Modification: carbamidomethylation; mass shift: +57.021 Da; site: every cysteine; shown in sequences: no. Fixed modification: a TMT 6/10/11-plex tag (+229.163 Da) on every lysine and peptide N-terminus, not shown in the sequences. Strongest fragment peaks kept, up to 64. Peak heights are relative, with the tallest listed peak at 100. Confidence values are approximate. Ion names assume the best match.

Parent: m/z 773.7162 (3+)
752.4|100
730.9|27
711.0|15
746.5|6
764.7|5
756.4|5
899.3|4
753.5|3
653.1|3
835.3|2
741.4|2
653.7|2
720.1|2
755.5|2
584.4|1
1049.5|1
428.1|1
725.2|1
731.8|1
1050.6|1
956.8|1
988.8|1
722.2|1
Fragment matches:
b10²⁺ 711.0
y5 752.4
y5 13C 753.5
Candidates: {"LAEQAERYDDM(ox)ASAM(ox)K": "90%"}
Calculated monoisotopic mass: 2318.1288 Da; Matched intensity: 64%; Backbone bonds with an ion: 2 of 15; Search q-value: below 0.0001; From protein: 14-3-3 protein eta (Ywhah, P68510); Location: 13-28; Species: Mus musculus; Precursor neutral mass: 2318.127 Da; Order not shown by the fragments: L1-D10, A12-K16

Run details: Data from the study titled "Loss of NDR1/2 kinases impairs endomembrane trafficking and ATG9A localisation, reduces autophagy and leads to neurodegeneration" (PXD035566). In terms of species, the sample is from Mus musculus. Sample details: strain: C57BL/6J background; material: hippocampus; time: postnatal day 20; extract: total proteome (phospho-enrichment flow-through), high-pH reversed-phase fraction; tmt mix: 5 control and 5 Ndr1/2 double knockout hippocampi; fraction: high-pH fraction 4. enzyme=trypsin. The instrument in this experiment was Orbitrap Eclipse; ions were fragmented by CID. MS2 resolution: low (0.5 m/z tolerance).